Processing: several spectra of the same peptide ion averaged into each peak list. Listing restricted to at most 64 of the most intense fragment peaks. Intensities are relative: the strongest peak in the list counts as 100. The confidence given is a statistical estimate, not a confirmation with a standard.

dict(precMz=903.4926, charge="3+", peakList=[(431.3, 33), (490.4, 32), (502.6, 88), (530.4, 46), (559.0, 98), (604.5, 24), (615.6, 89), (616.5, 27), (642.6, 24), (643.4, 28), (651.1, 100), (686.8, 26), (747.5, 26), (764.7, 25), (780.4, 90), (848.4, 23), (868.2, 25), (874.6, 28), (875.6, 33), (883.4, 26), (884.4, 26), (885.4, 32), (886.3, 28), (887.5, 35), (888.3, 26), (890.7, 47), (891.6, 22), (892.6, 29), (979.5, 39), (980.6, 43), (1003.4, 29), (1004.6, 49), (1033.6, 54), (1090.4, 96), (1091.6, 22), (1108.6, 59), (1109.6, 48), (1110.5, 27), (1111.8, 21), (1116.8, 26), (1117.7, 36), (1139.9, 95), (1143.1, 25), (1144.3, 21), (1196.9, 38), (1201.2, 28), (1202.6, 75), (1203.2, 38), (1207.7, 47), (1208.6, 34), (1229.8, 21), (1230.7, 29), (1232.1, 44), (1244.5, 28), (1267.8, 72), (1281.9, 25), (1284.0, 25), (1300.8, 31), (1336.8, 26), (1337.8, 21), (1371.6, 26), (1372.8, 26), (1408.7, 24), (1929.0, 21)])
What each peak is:
* 651.1 = b10^2
* 1090.4 = b18^2
* 1139.9 = b19^2
* 780.4 = y7
* 1267.8 = b22^2
* 1033.6 = b17^2
* 1109.6 = y10
* 530.4 = y5
* 1232.1 = b21^2
* 980.6 = y9
* 1196.9 = b20^2
* 875.6 = b6
* 431.3 = y4
* 490.4 = b2
* 1300.8 = b10
* 1003.4 = b7
* 892.6 = y8-NH3
* 643.4 = y6
* 1110.5 = y10+i
* 747.5 = b5
* 1116.8 = b8
* 1408.7 = y13
* 1929.0 = b16
* 1229.8 = b9
Rank 1: (itraq8)-GQGSIQQLLAAEVEAQ(deam)HIVNAAR 45%; alternatively (itraq8)-GQGSIQQ(deam)LLAAEVEAQHIVNAAR 45%
Same sequence; the site is what is uncertain.
Protein: V-type proton ATPase subunit G1 (VHA-G1, O82628); Taxon: Arabidopsis thaliana

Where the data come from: The sample comes from Arabidopsis thaliana. Fragmentation was done with CID. Expect fragment mass errors of up to 0.5 m/z.